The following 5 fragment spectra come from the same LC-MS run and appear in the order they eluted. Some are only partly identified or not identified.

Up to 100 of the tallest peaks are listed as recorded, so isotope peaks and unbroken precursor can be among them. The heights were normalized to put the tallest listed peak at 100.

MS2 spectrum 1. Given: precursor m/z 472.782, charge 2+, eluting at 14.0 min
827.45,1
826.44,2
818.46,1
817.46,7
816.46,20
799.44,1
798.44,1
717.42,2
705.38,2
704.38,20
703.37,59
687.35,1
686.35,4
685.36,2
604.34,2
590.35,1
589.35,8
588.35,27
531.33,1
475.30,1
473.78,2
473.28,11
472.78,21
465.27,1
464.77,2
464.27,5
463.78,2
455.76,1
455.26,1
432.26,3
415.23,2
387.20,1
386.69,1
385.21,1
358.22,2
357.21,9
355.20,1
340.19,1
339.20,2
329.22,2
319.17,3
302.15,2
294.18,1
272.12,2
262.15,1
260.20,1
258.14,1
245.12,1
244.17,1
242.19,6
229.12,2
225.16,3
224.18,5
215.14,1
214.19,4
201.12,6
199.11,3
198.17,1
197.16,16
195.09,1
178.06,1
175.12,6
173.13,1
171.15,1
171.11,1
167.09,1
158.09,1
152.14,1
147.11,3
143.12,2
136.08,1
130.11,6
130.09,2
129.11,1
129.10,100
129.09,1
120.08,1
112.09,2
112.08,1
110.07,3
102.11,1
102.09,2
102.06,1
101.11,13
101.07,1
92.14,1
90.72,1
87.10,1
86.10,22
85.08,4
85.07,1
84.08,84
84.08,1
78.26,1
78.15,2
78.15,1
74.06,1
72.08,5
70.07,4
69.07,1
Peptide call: KIN[Deamidated]GVLGSR
Estimated confidence: almost certain
Calculated mass: 943.5451 Da
Backbone bonds with an ion: 8 of 8
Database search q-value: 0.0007
Neutral mass: 943.549 Da
Fragment ions: 84.08 [K-NH3 immonium] | 703.37 [y7] | 588.35 [y6] | 86.10 [L/I immonium] | 472.78 [parent++] | 816.46 [y8] | 704.38 [y7 isotope] | 101.11 [a1] | 473.28 [parent++ isotope] | 357.21 [b3] | 589.35 [y6 isotope] | 817.46 [y8 isotope] | 175.12 [y1] | 242.19 [b2] | 201.12 [internal IN[Deamidated]-CO] | 72.08 [V immonium] | 224.18 [b2-H2O] | 464.27 [parent-NH3++] | 214.19 [a2] | 686.35 [y7-NH3] | 85.08 [K-NH3 immonium isotope] | 225.16 [b2-NH3] | 432.26 [y4] | 199.11 [b4-NH3++] | 319.17 [y3] | 464.77 [parent-NH3++ isotope] | 473.78 [parent++ 2nd isotope] | 302.15 [y3-NH3] | 705.38 [y7 2nd isotope] | 229.12 [internal IN[Deamidated]] | 272.12 [internal N[Deamidated]GV] | 339.20 [b3-H2O] | 112.09 [R-NH3 immonium] | 143.12 [internal LG-CO] | 329.22 [a3] | 358.22 [b3 isotope] | 685.36 [y7-H2O] | 463.78 [parent-H2O++] | 415.23 [y4-NH3] | 158.09 [y1-NH3] | 340.19 [b3-NH3] | 818.46 [y8 2nd isotope] | 798.44 [y8-H2O] | 385.21 [internal IN[Deamidated]GV] | 531.33 [y5] | 245.12 [y2-NH3] | 87.10 [L/I immonium isotope] | 129.11 [R immonium] | 687.35 [y7-NH3 isotope] | 262.15 [y2] | 799.44 [y8-NH3] | 590.35 [y6 2nd isotope] | 258.14 [internal LGS] | 171.11 [internal LG] | 465.27 [parent-NH3++ 2nd isotope] | 102.11 [a1 isotope]

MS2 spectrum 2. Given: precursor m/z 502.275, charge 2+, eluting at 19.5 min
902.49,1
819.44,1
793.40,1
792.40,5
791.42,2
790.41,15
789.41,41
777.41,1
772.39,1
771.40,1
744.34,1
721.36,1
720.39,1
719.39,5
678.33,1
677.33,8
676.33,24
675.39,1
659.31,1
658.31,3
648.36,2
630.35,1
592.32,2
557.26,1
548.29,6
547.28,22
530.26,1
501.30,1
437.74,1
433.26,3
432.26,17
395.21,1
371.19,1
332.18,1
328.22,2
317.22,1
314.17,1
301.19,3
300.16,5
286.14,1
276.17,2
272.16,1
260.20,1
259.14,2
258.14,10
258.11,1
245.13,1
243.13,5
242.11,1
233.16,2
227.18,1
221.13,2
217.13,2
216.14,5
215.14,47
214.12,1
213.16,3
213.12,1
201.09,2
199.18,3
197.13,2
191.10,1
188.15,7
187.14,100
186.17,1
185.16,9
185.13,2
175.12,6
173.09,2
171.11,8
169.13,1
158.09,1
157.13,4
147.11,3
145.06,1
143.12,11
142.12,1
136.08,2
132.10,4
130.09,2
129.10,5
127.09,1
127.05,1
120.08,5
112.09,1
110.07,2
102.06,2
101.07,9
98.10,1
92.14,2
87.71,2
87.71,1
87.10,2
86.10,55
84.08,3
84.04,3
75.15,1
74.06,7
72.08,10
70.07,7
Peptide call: TLLEN[Deamidated]GVTR
Estimated confidence: almost certain
Calculated mass: 1002.5346 Da
Backbone bonds with an ion: 7 of 8
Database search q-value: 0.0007
Neutral mass: 1002.535 Da
Fragment ions: 187.14 [a2] | 86.10 [L/I immonium] | 215.14 [b2] | 789.41 [y7] | 676.33 [y6] | 547.28 [y5] | 432.26 [y4] | 790.41 [y7 isotope] | 72.08 [V immonium] | 258.14 [internal GVT] | 677.33 [y6 isotope] | 188.15 [a2 isotope] | 74.06 [a1] | 175.12 [y1] | 548.29 [y5 isotope] | 243.13 [internal LE] | 216.14 [b2 isotope] | 433.26 [y4 isotope] | 199.18 [internal LL-CO] | 84.04 [E-H2O immonium] | 658.31 [y6-H2O] | 102.06 [E immonium] | 328.22 [b3] | 259.14 [y2-NH3] | 87.10 [L/I immonium isotope] | 276.17 [y2] | 791.42 [y7 2nd isotope] | 197.13 [b2-H2O] | 227.18 [internal LL] | 771.40 [y7-H2O] | 530.26 [y5-NH3] | 772.39 [y7-H2O isotope] | 158.09 [y1-NH3] | 395.21 [y7++] | 112.09 [R-NH3 immonium] | 678.33 [y6 2nd isotope] | 902.49 [y8]

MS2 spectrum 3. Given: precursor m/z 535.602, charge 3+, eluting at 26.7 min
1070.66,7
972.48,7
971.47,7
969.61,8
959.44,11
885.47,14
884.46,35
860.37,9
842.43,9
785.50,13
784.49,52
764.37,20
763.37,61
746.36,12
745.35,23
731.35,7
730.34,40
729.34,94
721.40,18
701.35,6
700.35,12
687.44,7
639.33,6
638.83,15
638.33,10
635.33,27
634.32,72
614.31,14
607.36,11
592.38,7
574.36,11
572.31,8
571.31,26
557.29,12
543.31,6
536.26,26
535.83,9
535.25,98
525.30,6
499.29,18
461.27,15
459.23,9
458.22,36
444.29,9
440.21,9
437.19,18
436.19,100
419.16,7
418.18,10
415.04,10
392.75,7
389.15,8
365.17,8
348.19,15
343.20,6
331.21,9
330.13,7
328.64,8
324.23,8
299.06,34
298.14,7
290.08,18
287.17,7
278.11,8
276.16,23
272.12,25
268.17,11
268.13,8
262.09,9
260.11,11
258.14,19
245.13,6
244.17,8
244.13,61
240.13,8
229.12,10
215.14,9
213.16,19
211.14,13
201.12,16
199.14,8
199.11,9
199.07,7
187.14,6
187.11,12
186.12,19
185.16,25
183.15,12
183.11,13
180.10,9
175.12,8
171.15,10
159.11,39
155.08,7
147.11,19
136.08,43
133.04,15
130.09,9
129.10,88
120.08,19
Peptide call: [Carbamidomethyl]-DVKVDDIEVVC[Carbamidomethyl]EK
Estimated confidence: about even
Other candidates: D[Carbamidomethyl]VKVDDIEVVC[Carbamidomethyl]EK [less likely]
Positional isomers that this scan does not fully resolve.
Neutral mass: 1603.784 Da
Fragment ions, assuming the first: 436.19 [y3] | 729.34 [b6] | 129.10 [y1-H2O] | 634.32 [y5] | 244.13 [a2] | 763.37 [y6] | 730.34 [b6 isotope] | 458.22 [internal KVDD] | 635.33 [y5 isotope] | 272.12 [b2] | 745.35 [y6-H2O] | 276.16 [y2] | 764.37 [y6 isotope] | 147.11 [y1] | 258.14 [y2-H2O] | 499.29 [b4] | 437.19 [y3 isotope] | 133.04 [C(cam) immonium] | 614.31 [b5] | 746.36 [y6-H2O isotope] | 418.18 [y3-H2O] | 842.43 [b7] | 130.09 [y1-NH3] | 459.23 [internal KVDD isotope] | 389.15 [internal VC[Carbamidomethyl]E] | 365.17 [b6++] | 268.13 [y4++] | 972.48 [b8 isotope] | 330.13 [internal VDD] | 419.16 [y3-NH3] | 731.35 [b6 2nd isotope] | 971.47 [b8] | 343.20 [internal KVD] | 245.13 [a2 isotope] | 701.35 [a6]

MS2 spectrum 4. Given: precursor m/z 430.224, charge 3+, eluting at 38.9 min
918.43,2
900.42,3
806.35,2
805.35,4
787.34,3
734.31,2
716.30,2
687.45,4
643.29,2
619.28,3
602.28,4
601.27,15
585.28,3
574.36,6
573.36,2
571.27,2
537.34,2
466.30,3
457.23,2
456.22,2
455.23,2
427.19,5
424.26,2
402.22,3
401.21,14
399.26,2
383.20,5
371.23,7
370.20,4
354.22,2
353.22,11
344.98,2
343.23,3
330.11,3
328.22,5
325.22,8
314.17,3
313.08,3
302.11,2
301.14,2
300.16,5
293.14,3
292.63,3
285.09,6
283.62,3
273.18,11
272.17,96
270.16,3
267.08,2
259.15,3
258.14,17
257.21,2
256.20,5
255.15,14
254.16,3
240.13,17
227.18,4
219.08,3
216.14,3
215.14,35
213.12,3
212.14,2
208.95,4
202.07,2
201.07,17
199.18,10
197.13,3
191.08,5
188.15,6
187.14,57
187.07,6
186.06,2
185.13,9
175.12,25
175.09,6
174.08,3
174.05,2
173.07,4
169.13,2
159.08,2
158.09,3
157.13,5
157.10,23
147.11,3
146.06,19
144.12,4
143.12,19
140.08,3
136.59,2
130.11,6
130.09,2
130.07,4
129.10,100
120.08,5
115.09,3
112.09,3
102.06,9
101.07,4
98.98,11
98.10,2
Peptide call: GVTLIADW[Dioxidation]EPR
Estimated confidence: highly likely
Calculated mass: 1287.6459 Da
Backbone bonds with an ion: 9 of 10
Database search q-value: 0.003
Neutral mass: 1287.650 Da
Fragment ions: 129.10 [a2] | 272.17 [y2] | 187.14 [internal TL-CO] | 215.14 [internal TL] | 175.12 [y1] | 157.10 [b2] | 240.13 [b3-H2O] | 258.14 [b3] | 601.27 [y4-H2O] | 401.21 [y3] | 255.15 [y2-NH3] | 273.18 [y2 isotope] | 353.22 [b4-H2O] | 199.18 [internal LI-CO] | 102.06 [E immonium] | 185.13 [internal IA] | 371.23 [b4] | 130.11 [a2 isotope] | 188.15 [internal TL-CO isotope] | 187.07 [internal AD] | 300.16 [internal IAD] | 157.13 [internal IA-CO] | 383.20 [y3-H2O] | 328.22 [internal TLI] | 227.18 [internal LI] | 805.35 [y6] | 602.28 [y4-H2O isotope] | 197.13 [internal TL-H2O] | 158.09 [y1-NH3] | 619.28 [y4] | 112.09 [R-NH3 immonium] | 254.16 [y2-H2O] | 466.30 [b5-H2O] | 216.14 [internal TL isotope] | 259.15 [b3 isotope] | 787.34 [y6-H2O] | 900.42 [y7-H2O] | 343.23 [a4] | 402.22 [y3 isotope] | 136.59 [y2++] | 734.31 [y5] | 537.34 [b6-H2O] | 716.30 [y5-H2O] | 918.43 [y7] | 354.22 [b4-H2O isotope] | 301.14 [y4-H2O++] | 159.08 [internal AD-CO] | 806.35 [y6 isotope] | 399.26 [internal TLIA]

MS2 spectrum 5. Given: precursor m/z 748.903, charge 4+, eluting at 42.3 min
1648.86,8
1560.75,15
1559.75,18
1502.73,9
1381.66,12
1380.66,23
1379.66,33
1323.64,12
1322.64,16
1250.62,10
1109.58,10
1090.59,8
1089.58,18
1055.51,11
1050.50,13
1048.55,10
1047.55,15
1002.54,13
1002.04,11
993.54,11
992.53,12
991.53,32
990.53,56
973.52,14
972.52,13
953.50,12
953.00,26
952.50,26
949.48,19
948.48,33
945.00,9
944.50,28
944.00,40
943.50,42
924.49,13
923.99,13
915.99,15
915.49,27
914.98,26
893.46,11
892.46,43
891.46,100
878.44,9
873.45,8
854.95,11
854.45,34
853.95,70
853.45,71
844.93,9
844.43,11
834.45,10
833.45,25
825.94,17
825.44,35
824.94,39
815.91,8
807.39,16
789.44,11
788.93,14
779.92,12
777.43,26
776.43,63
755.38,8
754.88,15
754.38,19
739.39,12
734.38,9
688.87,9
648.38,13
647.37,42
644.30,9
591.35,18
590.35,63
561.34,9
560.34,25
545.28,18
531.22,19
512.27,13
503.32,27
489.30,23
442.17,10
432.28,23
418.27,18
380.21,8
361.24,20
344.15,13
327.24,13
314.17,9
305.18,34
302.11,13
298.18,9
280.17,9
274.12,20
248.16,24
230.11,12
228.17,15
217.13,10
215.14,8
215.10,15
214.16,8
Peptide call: VVKPFTDANPH[Carbamidomethyl]ITVEPTVVDWSAALTK
Estimated confidence: more likely than not
Neutral mass: 2991.583 Da
Fragment ions: 891.46 [y8] | 853.45 [b15++] | 853.95 [b15++ isotope] | 776.43 [y7] | 590.35 [y6] | 990.53 [y9] | 892.46 [y8 isotope] | 943.50 [b17-H2O++] | 944.00 [b17-H2O++ isotope] | 854.45 [b15++ 2nd isotope] | 991.53 [y9 isotope] | 944.50 [b17-H2O++ 2nd isotope] | 503.32 [y5] | 952.50 [b17++] | 777.43 [y7 isotope] | 953.00 [b17++ isotope] | 248.16 [y2] | 432.28 [y4] | 274.12 [internal WS] | 361.24 [y3] | 591.35 [y6 isotope] | 228.17 [internal VK] | 215.10 [internal VD] | 788.93 [b14++] | 973.52 [b9 isotope] | 972.52 [b9] | 1002.54 [b18++ isotope] | 327.24 [b3] | 302.11 [internal DW] | 512.27 [internal PTVVD] | 779.92 [b14-H2O++] | 230.11 [internal SAA] | 953.50 [b17++ 2nd isotope] | 739.39 [b13++] | 992.53 [y9 2nd isotope] | 893.46 [y8 2nd isotope] | 993.54 [y9 3rd isotope] | 854.95 [b15++ 3rd isotope] | 1002.04 [b18++] | 789.44 [b14++ isotope] | 314.17 [internal VVD] | 688.87 [b12++] | 298.18 [internal PTV] | 280.17 [internal PTV-H2O] | 734.38 [internal PH[Carbamidomethyl]ITVE] | 945.00 [b17-H2O++ 3rd isotope] | 215.14 [internal IT] | 380.21 [y7-NH3++] | 873.45 [y8-H2O]

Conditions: Experimental condition: organism: SEM1b microbial consortium (Ruminiclostridium thermocellum, Coprothermobacter proteolyticus, Methanothermobacter thermautotrophicus and others); material: cells from culture; medium: spruce cellulose medium; time: 38 h. The enzyme used for digestion was trypsin. Fragmentation by HCD; spectra measured on Q Exactive.